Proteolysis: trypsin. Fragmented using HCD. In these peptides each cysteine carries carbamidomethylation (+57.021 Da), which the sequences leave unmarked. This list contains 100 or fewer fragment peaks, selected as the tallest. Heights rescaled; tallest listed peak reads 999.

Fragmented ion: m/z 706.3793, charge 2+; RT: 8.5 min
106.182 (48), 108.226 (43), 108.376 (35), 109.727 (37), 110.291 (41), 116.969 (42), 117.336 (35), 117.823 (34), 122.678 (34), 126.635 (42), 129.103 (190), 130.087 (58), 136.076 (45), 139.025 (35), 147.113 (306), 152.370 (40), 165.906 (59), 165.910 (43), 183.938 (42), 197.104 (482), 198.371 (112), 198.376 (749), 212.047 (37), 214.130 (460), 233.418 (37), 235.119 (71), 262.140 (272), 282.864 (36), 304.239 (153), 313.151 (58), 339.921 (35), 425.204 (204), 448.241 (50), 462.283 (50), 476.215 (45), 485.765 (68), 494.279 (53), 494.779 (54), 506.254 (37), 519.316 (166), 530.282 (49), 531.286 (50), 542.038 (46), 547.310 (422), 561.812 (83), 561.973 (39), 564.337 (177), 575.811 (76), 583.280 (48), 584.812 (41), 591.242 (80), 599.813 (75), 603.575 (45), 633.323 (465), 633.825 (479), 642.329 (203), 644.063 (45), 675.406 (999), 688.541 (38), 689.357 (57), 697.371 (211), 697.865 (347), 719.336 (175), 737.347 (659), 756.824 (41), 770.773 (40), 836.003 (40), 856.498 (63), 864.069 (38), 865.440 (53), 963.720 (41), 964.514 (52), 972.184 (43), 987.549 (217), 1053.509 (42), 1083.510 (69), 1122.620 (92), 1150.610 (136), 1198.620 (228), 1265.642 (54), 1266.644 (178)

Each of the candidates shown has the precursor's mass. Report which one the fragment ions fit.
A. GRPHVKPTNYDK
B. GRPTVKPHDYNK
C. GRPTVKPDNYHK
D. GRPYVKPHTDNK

A, peptide GRPHVKPTNYDK. Matched b and y fragment ions: 18 for A, 7 for B, 6 for C and 6 for D.

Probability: 99%
Fragment assignments:
147.11  y1+
262.14  y2+
425.20  y3+
737.35  y6+
865.44  y7+
964.51  y8+
1198.62  y10+
599.81  y10++
214.13  b2+
448.24  b4+
547.31  b5+
675.41  b6+
987.55  b9+
494.28  b9++
1150.61  b10+
575.81  b10++
1265.64  b11+
633.32  b11++
129.10  y1-H2O+
130.09  y1-NH3+
719.34  y6-H2O+
197.10  b2-NH3+
530.28  b5-NH3+
485.77  b9-NH3++
519.32  a5+
1122.62  a10+
697.37  p-H2O++
697.87  p-NH3++
235.12  int(PH)
313.15  int(PTN)
462.28  int(PHVK)
476.22  int(PTNY)
591.24  int(PTNYD)
136.08  Y immonium
494.78  b9++ isotope
633.83  b11++ isotope